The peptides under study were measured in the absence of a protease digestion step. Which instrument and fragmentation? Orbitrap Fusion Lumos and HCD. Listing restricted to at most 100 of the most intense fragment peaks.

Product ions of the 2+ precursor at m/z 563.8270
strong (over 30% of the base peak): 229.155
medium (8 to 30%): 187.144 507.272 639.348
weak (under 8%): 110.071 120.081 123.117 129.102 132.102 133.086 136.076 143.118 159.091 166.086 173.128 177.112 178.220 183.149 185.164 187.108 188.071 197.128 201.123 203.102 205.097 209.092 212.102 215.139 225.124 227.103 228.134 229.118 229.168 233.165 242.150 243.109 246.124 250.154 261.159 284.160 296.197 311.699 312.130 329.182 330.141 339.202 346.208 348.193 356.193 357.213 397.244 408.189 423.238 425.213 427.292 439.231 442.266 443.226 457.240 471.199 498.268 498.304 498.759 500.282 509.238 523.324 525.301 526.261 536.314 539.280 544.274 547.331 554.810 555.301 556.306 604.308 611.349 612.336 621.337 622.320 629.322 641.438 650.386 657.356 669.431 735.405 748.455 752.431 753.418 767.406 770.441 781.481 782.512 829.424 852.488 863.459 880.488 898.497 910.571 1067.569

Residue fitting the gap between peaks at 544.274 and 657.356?
A residue mass of 113.084, that of leucine or isoleucine (L/I), matches the observed gap of 113.082.

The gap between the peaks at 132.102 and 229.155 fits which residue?
Gap of 97.053 observed, consistent with residue mass 97.053 for proline (P).

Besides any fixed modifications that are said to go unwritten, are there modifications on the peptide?
Nope.

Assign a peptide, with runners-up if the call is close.
TINQSLLQPL, almost certain, 99%

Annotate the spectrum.
ion	m/z
y1	132.10
int. SL-CO	173.13
a2	187.14
b2-H2O	197.13
int. SL	201.12
b2	215.14
int. IN	228.13
y2	229.16
int. LQ	242.15
int. NQ	243.11
int. NQS-H2O	312.13
b3	329.18
int. NQS	330.14
y3-H2O	339.20
int. INQ	356.19
y3	357.21
b4-H2O	439.23
int. QSLL	442.27
int. INQS	443.23
b4	457.24
b5-H2O	526.26
b5	544.27
b6-H2O	639.35
b6	657.36
b7-H2O	752.43
b7-NH3	753.42
b7	770.44
b8-H2O	880.49
b8	898.50

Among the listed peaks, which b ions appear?
b2, b3, b4, b5, b6, b7 and b8.